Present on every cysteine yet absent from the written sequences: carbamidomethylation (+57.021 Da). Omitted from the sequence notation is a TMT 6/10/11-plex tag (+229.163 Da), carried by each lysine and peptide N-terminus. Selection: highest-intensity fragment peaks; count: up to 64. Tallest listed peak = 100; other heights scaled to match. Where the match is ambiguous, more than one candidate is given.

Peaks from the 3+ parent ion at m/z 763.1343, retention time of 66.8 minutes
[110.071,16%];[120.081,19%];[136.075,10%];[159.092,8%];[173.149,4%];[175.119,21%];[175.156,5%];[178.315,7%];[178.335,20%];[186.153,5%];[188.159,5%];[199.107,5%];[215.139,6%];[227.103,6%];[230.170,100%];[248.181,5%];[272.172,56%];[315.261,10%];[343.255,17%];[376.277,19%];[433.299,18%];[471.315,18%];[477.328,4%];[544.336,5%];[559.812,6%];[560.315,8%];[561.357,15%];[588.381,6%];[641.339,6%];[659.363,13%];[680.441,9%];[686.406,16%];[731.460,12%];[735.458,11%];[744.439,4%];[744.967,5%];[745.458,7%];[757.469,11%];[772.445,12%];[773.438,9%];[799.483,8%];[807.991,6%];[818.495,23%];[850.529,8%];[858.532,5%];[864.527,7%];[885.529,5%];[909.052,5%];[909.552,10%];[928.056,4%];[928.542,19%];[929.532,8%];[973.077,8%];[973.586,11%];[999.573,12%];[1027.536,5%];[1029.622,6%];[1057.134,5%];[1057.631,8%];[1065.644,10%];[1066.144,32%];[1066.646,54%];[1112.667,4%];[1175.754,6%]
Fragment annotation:
mz,ion
230.170,whole tag
315.261,a1
343.255,b1
376.277,y1
433.299,y2
471.315,b2
544.336,y3-NH3
561.357,y3
588.381,y7++
680.441,y9++
686.406,b4
731.460,y5
735.458,b9++
744.967,y10++
757.469,prec-NH3+++
799.483,b5
818.495,y6
858.532,y12++
909.052,y13++
909.552,y13++ M+1
928.056,b13++
928.542,b6
973.077,y14++
973.586,y14++ M+1
999.573,b7
1175.754,y7
Peptide: LQTNIEALKSGIQGK
Posterior probability: 99%
Mods: only the fixed ones | Formula: C93[13C]12H182N23[15N]3O29 | Monoisotopic mass: 2286.3880 Da | Mass error: -3.0 ppm | Share of listed intensity explained: 47% | Bonds covered: 13 of 14 | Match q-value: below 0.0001 | From protein: Myoferlin (MYOF, Q9NZM1)

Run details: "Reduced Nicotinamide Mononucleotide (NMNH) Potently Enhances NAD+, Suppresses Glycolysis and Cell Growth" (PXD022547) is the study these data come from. The sample was sourced from Homo sapiens. Conditions of this sample: material: cultured cells. The proteins were cleaved with trypsin. Instrument: Orbitrap Fusion Lumos (fragmentation by HCD).